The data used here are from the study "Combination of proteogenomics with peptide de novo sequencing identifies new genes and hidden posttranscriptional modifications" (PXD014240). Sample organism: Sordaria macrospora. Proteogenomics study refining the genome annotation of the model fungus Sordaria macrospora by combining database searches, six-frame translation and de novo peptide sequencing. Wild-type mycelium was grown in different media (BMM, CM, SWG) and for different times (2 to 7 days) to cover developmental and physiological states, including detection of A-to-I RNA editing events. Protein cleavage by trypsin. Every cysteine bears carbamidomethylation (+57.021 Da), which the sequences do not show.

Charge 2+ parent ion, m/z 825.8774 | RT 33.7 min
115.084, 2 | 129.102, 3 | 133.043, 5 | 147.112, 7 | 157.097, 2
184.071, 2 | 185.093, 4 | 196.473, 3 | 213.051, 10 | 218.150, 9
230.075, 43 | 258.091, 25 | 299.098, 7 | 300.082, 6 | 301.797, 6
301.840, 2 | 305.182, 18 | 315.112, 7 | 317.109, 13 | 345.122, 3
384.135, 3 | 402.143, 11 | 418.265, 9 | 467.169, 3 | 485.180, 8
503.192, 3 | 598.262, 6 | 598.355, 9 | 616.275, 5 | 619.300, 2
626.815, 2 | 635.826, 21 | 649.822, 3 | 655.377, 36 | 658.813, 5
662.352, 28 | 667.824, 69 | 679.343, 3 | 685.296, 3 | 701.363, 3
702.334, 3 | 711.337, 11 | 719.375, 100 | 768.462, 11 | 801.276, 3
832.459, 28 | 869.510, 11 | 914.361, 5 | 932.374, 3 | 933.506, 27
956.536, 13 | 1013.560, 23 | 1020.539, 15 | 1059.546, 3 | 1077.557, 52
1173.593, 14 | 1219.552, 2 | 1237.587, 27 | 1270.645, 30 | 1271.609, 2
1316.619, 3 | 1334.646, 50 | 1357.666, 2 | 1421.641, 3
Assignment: NDSPCGSTIGPM[+15.9949]LSAK
Probability correct: 99%
Chemical formula: C66H111N19O26S2 | Calculated monoisotopic mass: 1649.7389 Da | Mass error: +0.8 ppm | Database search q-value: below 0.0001 | Organism: Sordaria macrospora
What each peak is:
115.084, 2 ? | 129.102, 3 y1-H2O | 133.043, 5 immonium C(cam) | 147.112, 7 y1 | 157.097, 2 internal SP-CO
184.071, 2 ? | 185.093, 4 internal SP | 196.473, 3 ? | 213.051, 10 b2-NH3 | 218.150, 9 y2
230.075, 43 b2 | 258.091, 25 internal PC | 299.098, 7 b3-H2O | 300.082, 6 b3-NH3 | 301.797, 6 ?
301.840, 2 ? | 305.182, 18 y3 | 315.112, 7 internal PCG | 317.109, 13 b3 | 345.122, 3 internal SPC
384.135, 3 ? | 402.143, 11 internal SPCG | 418.265, 9 y4 | 467.169, 3 ? | 485.180, 8 ?
503.192, 3 internal PCGST | 598.262, 6 ? | 598.355, 9 y6-CH4SO | 616.275, 5 internal PCGSTI | 619.300, 2 y12++
626.815, 2 ? | 635.826, 21 y13-CH4SO++ | 649.822, 3 ? | 655.377, 36 y7-CH4SO | 658.813, 5 y13-H2O++
662.352, 28 y6 | 667.824, 69 y13++ | 679.343, 3 y14-CH4SO++ | 685.296, 3 ? | 701.363, 3 y7-H2O
702.334, 3 y14-H2O++ | 711.337, 11 y14++ | 719.375, 100 y7 | 768.462, 11 y8-CH4SO | 801.276, 3 b8-H2O
832.459, 28 y8 | 869.510, 11 y9-CH4SO | 914.361, 5 b9-H2O | 932.374, 3 b9 | 933.506, 27 y9
956.536, 13 y10-CH4SO | 1013.560, 23 y11-CH4SO | 1020.539, 15 y10 | 1059.546, 3 y11-H2O | 1077.557, 52 y11
1173.593, 14 y12-CH4SO | 1219.552, 2 ? | 1237.587, 27 y12 | 1270.645, 30 y13-CH4SO | 1271.609, 2 ?
1316.619, 3 y13-H2O | 1334.646, 50 y13 | 1357.666, 2 ? | 1421.641, 3 ?